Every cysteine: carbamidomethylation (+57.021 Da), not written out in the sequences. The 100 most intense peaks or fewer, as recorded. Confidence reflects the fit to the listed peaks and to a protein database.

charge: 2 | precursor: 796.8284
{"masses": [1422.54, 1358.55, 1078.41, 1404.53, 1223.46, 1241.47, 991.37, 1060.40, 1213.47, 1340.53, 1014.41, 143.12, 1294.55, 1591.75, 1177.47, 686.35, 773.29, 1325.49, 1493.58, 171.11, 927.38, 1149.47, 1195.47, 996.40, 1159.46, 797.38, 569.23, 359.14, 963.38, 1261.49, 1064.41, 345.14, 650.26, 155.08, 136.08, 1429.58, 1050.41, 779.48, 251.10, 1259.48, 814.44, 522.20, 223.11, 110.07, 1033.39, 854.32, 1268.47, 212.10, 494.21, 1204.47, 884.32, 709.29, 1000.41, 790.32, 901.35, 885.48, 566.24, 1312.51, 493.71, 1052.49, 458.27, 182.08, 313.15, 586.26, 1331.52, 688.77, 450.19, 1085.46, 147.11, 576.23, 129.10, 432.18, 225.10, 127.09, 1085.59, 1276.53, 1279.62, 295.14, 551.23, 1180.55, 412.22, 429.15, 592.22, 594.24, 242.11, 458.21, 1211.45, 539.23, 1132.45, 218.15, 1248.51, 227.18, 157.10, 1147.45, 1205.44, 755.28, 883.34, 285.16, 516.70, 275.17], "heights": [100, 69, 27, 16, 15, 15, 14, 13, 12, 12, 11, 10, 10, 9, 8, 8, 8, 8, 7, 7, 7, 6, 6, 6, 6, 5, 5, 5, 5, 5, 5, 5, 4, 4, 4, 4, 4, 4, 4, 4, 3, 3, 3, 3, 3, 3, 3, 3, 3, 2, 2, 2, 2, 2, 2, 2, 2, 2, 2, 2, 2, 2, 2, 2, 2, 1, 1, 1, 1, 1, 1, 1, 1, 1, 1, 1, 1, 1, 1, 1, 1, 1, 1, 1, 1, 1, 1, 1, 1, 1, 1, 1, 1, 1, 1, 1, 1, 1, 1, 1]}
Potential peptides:
#1 VAPGGM[Oxidation]YQGM[Oxidation]HSYY, 99%
Mods: oxidation on M6 and oxidation on M10
Error: -0.8 ppm
Share of listed intensity explained: 52%
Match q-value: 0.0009
Neutral mass: 1591.642 Da
Fragment assignments:
- immonium H, 110.07
- immonium Y, 136.08
- a2, 143.12
- b2, 171.11
- y1, 182.08
- internal PGG, 212.10
- y2, 345.14
- internal PGGM[Oxidation], 359.14
- internal GM[Oxidation]HS, 429.15
- y3, 432.18
- internal PGGM[Oxidation]Y, 522.20
- y4-H2O, 551.23
- y4, 569.23
- internal PGGM[Oxidation]YQ, 650.26
- y6-CH4SO, 709.29
- y6-H2O, 755.28
- y6, 773.29
- y7-H2O, 883.34
- y7-NH3, 884.32
- y7, 901.35
- y8-CH4SO, 1000.41
- y8, 1064.41
- y9-CH4SO, 1147.45
- y10-CH4SO, 1204.47
- y9, 1211.45
- b12, 1248.51
- y11-CH4SO, 1261.49
- y10, 1268.47
- y11, 1325.49
- y12-CH4SO, 1358.55
- y12-H2O, 1404.53
- y12, 1422.54
- y13-CH4SO, 1429.58
- y13, 1493.58

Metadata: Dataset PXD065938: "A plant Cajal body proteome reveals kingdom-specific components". Species of origin: Nicotiana benthamiana. Sample details: material: leaf nuclear fractions and isolated Cajal bodies; extract: fluorescence-activated sorted nuclei and particles, crosslink reversed; method: label-free, Orbitrap Exploris 480, top20 HCD; pooled peak list. Peptides were produced with trypsin as the protease. Multiply charged fragments may be listed at their singly charged m/z, since the data were charge-deconvoluted.